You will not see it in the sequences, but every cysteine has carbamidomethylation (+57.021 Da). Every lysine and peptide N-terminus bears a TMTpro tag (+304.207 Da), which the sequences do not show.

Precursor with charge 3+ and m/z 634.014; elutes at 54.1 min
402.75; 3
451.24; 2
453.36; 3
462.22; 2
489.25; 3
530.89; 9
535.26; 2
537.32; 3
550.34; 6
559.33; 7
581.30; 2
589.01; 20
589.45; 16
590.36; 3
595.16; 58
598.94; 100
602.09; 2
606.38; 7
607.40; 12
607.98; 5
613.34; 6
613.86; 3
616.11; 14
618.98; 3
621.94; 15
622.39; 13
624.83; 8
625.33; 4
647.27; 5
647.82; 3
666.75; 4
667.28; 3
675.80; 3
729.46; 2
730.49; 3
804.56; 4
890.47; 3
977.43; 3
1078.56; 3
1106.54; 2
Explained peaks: 462.22 = y7++ | 489.25 = b6++ | 530.89 = b7-H2O++ | 550.34 = y2 | 559.33 = b8-H2O++ | 589.45 = y3-H2O | 607.40 = y3 | 890.47 = b5 | 977.43 = b6 | 1078.56 = b7
Putative peptide: LNDDQSTGGTGKV (0.90)
Formula: C67[13C]14H136N18[15N]4O29
Bond coverage: 5 of 12
Organism: Streptomyces formicae
Precursor neutral mass: 1899.020 Da
Stretches of unproven order: L1-Q5, G8-T10, K12-V13

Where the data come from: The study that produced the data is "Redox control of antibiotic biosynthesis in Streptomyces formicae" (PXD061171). The sample was taken from Streptomyces formicae. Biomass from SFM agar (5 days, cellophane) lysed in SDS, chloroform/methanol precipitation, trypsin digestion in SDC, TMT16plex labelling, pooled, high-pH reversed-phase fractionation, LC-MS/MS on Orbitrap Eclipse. Sample conditions: material: whole-cell biomass; medium: SFM agar; time: 5 days growth. The protein sample was treated with trypsin for digestion. Fragment spectra were generated by CID and measured on Orbitrap Eclipse. MS2 resolution: low (0.5 m/z tolerance).